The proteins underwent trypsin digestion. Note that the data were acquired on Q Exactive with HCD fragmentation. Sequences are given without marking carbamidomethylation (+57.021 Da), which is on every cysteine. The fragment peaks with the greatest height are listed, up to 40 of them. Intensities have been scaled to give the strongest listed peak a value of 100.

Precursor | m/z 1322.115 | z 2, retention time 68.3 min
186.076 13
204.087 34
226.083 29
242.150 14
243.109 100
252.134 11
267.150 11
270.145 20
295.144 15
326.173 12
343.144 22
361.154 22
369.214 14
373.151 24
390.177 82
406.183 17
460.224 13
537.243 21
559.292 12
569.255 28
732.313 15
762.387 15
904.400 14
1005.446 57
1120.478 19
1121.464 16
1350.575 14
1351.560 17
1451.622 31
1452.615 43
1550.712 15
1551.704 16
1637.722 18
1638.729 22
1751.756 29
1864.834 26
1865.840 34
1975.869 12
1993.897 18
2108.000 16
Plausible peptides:
1) NQFFLQLNSVTTEDTATYYCAR at M+1 [90%]
Modifications: only the fixed ones; Matched intensity: 70%; Stretches of unproven order: N1-Q2, L5-Q6, S9-V10, T12-E13, A16-T17, C20-R22
Assigned peaks: 226.083 b_2-17 | 242.150 int(LQ) | 243.109 b_2 | 267.150 int(FF-28) | 295.144 int(FF) | 373.151 b_3-17 | 390.177 b_3 | 406.183 y_3 | 537.243 b_4 | 569.255 y_4 | 732.313 y_5 | 904.400 y_7 | 1005.446 y_8 | 1120.478 y_9 | 1350.575 y_11 | 1451.622 y_12 | 1452.615 y_12+i | 1637.722 y_14 | 1638.729 y_14+i | 1751.756 y_15 | 1864.834 y_16 | 1865.840 y_16+i | 1975.869 y_17-17